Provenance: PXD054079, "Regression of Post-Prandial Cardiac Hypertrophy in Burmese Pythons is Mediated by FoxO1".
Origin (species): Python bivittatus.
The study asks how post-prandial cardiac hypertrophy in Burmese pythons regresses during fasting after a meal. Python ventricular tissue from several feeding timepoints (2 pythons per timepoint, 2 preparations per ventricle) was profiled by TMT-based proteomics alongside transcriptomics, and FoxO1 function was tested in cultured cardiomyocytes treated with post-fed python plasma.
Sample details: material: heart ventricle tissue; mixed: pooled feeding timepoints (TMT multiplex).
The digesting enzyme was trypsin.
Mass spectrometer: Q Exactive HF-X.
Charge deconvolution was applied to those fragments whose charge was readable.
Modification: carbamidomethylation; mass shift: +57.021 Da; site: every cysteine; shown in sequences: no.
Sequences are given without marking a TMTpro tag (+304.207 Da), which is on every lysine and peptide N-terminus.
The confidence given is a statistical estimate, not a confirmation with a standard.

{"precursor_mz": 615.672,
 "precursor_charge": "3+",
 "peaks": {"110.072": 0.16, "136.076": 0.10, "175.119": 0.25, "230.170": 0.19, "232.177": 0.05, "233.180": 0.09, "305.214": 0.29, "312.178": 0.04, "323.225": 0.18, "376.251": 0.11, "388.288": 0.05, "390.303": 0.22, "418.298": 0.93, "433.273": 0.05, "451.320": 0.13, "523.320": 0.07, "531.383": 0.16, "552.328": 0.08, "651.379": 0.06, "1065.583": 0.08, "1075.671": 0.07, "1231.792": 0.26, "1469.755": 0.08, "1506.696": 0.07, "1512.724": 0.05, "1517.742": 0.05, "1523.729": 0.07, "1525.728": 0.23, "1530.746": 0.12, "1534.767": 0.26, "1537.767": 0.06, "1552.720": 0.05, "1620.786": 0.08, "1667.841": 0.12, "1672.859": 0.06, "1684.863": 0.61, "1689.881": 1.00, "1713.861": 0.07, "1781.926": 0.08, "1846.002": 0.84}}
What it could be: {"AFQEEAEKER": 0.90}
PTMs: only the fixed ones | Matched intensity: 12% | From protein: Golgin subfamily B member 1-like (LOC103068168, A0A9F5J1U6) | Protein positions: 4463-4472 | Species: Python bivittatus
Fragment assignments: 175.12: y1, 305.21: whole tag, 376.25: b1, 523.32: b2, 651.38: b3, 1065.58: y6, 1469.76: y9